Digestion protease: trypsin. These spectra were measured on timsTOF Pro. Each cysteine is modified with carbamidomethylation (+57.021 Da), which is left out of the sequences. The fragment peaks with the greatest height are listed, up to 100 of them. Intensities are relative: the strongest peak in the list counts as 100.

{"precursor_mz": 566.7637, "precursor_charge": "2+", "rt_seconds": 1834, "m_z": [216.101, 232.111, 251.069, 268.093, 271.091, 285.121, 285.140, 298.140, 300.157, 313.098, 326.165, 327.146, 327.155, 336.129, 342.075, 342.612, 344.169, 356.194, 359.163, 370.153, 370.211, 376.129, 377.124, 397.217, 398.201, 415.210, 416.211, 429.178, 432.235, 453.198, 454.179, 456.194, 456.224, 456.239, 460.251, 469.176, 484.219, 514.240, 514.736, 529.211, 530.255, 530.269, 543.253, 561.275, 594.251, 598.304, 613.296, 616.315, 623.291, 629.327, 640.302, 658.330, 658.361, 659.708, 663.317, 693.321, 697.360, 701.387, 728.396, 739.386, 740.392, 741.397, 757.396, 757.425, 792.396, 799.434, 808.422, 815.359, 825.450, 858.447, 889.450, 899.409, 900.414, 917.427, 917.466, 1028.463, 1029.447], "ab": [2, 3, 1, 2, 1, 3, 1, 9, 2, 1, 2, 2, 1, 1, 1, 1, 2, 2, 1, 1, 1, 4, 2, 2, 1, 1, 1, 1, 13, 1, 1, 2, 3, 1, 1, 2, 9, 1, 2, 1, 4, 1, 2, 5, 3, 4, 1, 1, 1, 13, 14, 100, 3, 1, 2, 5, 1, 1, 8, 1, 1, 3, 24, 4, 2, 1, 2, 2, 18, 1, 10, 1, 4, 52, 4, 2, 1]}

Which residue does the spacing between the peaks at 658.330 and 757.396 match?
Subtraction gives 99.066, which matches the residue mass of valine (V) (99.068).

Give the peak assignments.
432.235 y3, 561.275 y4, 658.330 y5, 757.396 y6, 917.427 y7, 216.101 b2, 376.129 b3, 344.169 y2-NH3, 415.210 y3-NH3, 739.386 y6-H2O, 899.409 y7-H2O, 1028.463 y8-NH3, 514.240 y8-H2O(2+), 514.736 y8-NH3(2+), 298.140 PEA internal, 484.219 PEAW internal

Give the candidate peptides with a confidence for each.
  SQCVPEAWR: 99%

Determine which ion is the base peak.
Assignment for m/z 658.330: y5, i.e. the last 5 residues (PEAWR), charge 1+.

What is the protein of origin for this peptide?
Low-density lipoprotein receptor-related protein 2-like (LOC115199868, A0A673X529, Salmo trutta), residues 535 to 543.

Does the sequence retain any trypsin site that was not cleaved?
The peptide contains none.

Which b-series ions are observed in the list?
b2 and b3.